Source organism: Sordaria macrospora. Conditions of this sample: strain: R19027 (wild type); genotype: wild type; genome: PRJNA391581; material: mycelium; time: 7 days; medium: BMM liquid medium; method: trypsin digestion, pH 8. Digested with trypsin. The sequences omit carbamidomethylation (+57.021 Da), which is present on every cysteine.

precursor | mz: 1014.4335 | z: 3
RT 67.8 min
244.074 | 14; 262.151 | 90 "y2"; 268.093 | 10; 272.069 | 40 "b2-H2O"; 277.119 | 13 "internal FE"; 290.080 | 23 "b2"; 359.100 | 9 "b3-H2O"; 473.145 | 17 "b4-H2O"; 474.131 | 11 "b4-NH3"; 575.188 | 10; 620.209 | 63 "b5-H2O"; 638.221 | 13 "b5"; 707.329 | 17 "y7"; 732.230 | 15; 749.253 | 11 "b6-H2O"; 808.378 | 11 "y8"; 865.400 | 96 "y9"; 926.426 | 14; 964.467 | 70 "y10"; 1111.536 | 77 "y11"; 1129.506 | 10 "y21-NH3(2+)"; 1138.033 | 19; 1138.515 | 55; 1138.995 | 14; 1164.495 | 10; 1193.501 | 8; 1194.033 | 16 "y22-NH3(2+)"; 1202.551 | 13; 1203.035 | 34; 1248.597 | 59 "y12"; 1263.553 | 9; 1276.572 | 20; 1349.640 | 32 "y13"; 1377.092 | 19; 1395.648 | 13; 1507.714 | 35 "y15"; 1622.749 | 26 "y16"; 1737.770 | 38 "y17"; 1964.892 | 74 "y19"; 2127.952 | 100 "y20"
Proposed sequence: ECSNFEFYNLDDSATHFVGTSTAADSR
Probability correct: 99%
PTMs: only the fixed ones
Bond coverage: 15 of 26
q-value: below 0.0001
From protein: Quinate repressor protein (SMACR_01785, A0A8S9A5Q0)
Taxon: Sordaria macrospora
Neutral mass: 3040.279 Da